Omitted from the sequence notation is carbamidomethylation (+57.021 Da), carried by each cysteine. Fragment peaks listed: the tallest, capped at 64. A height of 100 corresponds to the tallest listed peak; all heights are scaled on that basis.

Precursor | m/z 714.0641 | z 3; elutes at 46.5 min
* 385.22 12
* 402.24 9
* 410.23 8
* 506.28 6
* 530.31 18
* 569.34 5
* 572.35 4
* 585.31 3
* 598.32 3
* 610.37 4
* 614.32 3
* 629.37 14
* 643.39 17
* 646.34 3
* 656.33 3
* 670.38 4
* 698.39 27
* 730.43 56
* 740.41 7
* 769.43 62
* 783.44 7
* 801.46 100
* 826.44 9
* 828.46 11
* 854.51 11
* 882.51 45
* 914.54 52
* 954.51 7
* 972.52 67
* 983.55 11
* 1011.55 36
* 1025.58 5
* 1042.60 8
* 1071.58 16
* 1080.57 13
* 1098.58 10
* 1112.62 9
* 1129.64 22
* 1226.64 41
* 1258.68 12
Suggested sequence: IRDALEALESQLASLQNLR
Match confidence: secure, 99%
Formula: C91H158N28O31
Error: +2.7 ppm
Bonds covered: 13 of 18
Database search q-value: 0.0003
Residues whose order the peaks leave open: I1-D3, A4-L5, Q16-L18
Fragment annotation: y4 at 530.31; y5 at 643.39; y6 at 730.43; y7 at 801.46; y8 at 914.54; y9 at 1042.60; y10 at 1129.64; y11 at 1258.68; b3 at 385.22; b5 at 569.34; b6 at 698.39; b7 at 769.43; b8 at 882.51; b9 at 1011.55; b9^2 at 506.28; b10 at 1098.58; b11 at 1226.64; b18^2 at 983.55; y7-H2O at 783.44; y9-NH3 at 1025.58; y10-NH3 at 1112.62; b10-H2O at 1080.57; b14-H2O^2 at 740.41; a8 at 854.51

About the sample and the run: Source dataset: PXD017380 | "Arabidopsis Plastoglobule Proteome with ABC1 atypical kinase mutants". Source organism: Arabidopsis thaliana. Sample details: strain: Col-0; time: 2.5 weeks growth; medium: soil, 16 hour photoperiod. The proteins had been digested by trypsin. The instrument in this experiment was Q Exactive.